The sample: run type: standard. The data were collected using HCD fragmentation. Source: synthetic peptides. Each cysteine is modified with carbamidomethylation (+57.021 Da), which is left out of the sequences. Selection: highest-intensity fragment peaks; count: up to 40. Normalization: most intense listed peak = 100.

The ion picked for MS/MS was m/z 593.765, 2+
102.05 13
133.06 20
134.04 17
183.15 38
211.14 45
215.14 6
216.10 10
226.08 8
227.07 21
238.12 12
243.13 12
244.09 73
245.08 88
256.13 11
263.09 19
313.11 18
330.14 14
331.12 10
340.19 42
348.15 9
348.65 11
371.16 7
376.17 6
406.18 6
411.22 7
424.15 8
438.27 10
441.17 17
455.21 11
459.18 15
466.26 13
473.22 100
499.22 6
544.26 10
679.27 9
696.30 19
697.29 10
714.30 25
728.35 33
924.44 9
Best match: DQSQPSAPLED
ID confidence: 99%
Alternative assignments: nothing close
Mods: none; Elemental formula: C48H75N13O22; Calculated monoisotopic mass: 1185.5150 Da; Share of listed intensity explained: 87%
Fragment ions: y4 (473.22), y2-H2O (245.08), b2 (244.09), internal-PL (211.14), internal-PLE (340.19), internal-PL-CO (183.15), y7 (728.35), b7 (714.30), b2-NH3 (227.07), y2 (263.09), b7-H2O (696.30), b3-H2O (313.11), b4-H2O (441.17), y1 (134.04), b4 (459.18), E immonium (102.05), internal-PSAPL (466.26), internal-PSA-H2O (238.12), internal-LE (243.13), internal-PSA (256.13), y4-H2O (455.21), b3 (331.12), a2 (216.10), y5 (544.26), b9 (924.44), b2-H2O (226.08), internal-APLE (411.22), internal-LE-CO (215.14), y3 (376.17)